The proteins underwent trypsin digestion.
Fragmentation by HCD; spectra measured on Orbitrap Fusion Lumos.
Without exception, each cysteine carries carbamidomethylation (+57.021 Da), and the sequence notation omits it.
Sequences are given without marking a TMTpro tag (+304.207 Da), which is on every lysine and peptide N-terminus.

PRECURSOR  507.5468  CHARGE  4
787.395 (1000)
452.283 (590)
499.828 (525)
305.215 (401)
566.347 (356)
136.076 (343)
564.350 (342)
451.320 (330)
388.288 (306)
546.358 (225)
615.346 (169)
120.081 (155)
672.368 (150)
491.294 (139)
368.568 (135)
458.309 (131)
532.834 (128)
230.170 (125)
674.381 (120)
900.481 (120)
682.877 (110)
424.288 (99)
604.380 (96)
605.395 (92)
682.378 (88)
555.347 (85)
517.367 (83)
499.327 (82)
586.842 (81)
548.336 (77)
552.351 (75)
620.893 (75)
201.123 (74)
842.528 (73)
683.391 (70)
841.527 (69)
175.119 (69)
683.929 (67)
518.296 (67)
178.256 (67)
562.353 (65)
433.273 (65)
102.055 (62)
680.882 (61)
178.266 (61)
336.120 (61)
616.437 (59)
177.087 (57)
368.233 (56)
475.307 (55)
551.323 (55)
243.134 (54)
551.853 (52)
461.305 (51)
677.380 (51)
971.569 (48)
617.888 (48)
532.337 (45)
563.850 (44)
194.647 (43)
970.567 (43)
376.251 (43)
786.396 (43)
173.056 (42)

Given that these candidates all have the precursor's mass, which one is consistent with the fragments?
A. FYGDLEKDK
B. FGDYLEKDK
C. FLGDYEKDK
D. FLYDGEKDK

Candidate A. A count of matched b and y ions gives 10 for A, 8 for B, 6 for C and 6 for D.

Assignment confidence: 99%
Fragment annotation: E immonium = 102.055, F immonium = 120.081, Y immonium = 136.076, internal GD = 173.056, internal LE = 243.134, tag ion = 305.215, internal YGD = 336.120, a1 = 424.288, y1 = 451.320, b1 = 452.283, y3²⁺ = 499.828, y2-H2O = 548.336, y4-H2O²⁺ = 555.347, internal EK = 562.353, y4²⁺ = 564.350, y2 = 566.347, b2 = 615.346, y5²⁺ = 620.893, b3 = 672.368, internal EKD = 677.380, b4 = 787.395, b5 = 900.481